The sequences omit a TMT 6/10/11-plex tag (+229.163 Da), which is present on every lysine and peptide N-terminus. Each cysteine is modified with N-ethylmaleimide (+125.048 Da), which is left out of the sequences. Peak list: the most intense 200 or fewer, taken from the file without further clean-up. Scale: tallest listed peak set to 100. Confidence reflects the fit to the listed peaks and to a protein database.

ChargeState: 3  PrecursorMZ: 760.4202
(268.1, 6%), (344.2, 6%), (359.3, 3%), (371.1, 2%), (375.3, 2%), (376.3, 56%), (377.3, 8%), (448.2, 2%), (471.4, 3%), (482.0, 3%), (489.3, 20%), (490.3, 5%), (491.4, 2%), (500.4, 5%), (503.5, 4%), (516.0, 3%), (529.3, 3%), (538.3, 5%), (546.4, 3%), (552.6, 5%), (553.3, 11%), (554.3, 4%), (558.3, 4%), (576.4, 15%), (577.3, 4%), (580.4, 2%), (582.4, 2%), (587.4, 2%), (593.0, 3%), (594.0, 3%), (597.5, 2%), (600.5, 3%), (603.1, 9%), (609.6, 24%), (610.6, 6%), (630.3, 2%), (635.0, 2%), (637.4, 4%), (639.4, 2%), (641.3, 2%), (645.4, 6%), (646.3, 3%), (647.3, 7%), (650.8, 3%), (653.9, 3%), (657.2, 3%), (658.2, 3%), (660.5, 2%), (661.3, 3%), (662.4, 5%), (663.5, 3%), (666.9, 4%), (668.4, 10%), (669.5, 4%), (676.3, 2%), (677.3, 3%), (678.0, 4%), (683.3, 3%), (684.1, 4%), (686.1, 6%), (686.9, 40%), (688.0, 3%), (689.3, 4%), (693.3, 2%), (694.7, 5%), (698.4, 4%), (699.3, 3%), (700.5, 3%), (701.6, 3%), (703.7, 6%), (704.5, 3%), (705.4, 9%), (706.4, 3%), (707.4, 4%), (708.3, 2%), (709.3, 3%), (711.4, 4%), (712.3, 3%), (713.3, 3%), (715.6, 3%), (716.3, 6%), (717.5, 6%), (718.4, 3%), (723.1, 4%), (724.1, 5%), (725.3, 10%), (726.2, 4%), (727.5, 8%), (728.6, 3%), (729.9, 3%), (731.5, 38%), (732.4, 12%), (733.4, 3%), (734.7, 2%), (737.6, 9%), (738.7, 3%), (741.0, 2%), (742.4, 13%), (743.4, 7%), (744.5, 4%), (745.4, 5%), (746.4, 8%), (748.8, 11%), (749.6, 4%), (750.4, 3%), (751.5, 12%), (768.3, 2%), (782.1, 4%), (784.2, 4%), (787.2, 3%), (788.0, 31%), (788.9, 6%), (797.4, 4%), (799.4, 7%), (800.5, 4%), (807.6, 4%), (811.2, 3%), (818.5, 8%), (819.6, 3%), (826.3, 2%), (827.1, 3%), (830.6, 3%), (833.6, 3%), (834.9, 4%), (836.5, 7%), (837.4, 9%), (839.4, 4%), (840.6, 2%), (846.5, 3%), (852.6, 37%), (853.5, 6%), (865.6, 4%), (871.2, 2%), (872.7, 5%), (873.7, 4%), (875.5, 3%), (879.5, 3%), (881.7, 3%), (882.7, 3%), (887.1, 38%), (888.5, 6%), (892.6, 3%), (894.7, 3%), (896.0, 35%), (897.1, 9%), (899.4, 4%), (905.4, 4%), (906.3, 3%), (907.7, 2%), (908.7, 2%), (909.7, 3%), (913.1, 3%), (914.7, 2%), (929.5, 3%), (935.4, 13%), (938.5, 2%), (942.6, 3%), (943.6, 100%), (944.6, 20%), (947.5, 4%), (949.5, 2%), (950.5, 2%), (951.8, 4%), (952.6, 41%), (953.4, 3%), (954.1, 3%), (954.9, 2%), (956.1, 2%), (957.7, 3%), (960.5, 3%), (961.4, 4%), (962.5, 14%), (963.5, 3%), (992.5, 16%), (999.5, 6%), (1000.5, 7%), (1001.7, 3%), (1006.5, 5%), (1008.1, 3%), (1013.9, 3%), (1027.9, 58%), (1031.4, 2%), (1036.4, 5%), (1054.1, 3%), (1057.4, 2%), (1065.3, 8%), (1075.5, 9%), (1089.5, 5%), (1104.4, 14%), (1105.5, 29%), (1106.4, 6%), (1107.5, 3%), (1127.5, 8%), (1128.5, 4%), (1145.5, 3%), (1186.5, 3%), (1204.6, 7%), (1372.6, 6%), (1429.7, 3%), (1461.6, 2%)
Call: NPQVMYLEQELESLK, almost certain
Modified residues: only the fixed ones
Calculated monoisotopic mass: 2278.2285 Da
Cleavages seen: 10 of 14
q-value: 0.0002
Source protein: Microtubule-associated tumor suppressor 1 homolog (Mtus1, Q5HZI1)
Position in protein: 1070-1084
Taxon: Mus musculus
Measured neutral mass: 2278.239 Da
Assigned peaks: 344.2 -> b1; 376.3 -> y1; 377.3 -> y1 iso1; 489.3 -> y2; 490.3 -> y2 iso1; 576.4 -> y3; 577.3 -> y3 iso1; 603.1 -> y8++ or b8++; 668.4 -> b4; 669.5 -> b4 iso1; 705.4 -> y4; 706.4 -> y4 iso1; 731.5 -> b10++; 788.0 -> b11++; 799.4 -> b5; 818.5 -> y5; 819.6 -> y5 iso1; 852.6 -> b12++; 887.1 -> b13-H2O++; 896.0 -> b13++; 943.6 -> b14-H2O++; 947.5 -> y6; 952.6 -> b14++; 962.5 -> b6; 963.5 -> b6 iso1; 1075.5 -> b7 or y7; 1461.6 -> b10

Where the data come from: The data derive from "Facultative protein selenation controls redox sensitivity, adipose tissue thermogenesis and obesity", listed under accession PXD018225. Sampled organism(s): Mus musculus. Peptides were generated by digestion with trypsin. Tandem mass spectra were obtained on LTQ Orbitrap Velos by means of CID fragmentation. Fragment m/z values are accurate only to about 0.5.